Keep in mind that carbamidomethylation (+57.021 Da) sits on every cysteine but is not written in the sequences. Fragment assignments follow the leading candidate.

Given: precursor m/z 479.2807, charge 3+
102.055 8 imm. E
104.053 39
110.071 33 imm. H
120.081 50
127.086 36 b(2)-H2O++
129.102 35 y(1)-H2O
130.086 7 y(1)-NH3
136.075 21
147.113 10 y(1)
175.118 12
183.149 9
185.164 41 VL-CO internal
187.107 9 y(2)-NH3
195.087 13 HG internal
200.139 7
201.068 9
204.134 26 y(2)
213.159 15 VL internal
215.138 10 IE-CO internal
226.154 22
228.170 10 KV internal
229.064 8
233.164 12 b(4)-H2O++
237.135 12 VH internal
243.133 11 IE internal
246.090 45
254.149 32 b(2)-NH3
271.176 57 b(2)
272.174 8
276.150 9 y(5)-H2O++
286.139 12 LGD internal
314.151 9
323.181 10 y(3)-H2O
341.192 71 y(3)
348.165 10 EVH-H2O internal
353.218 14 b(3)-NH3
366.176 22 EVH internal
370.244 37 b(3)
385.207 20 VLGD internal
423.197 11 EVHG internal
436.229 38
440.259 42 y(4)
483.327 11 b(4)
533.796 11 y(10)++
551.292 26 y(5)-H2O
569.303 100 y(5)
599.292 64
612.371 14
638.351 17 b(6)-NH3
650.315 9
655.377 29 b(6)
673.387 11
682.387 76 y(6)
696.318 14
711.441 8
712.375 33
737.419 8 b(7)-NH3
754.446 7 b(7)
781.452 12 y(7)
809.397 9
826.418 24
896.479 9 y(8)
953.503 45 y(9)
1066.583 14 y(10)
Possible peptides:
#1 [Carbamyl]-VKVLGDVIEVHGK (likely, 75%)
#2 VK[Carbamyl]VLGDVIEVHGK (long shot, 10%)
Positional isomers that this scan does not fully resolve.
Source protein: Alpha-crystallin B chain (CRYAB, A0A8C0Q8G4)
Protein's organism: Canis lupus
Observed mass: 1434.820 Da

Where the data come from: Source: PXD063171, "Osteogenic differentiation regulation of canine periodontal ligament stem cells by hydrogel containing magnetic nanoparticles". This one is from Canis lupus lupus. Proteolysis was carried out with trypsin. Analysis was carried out on Q Exactive.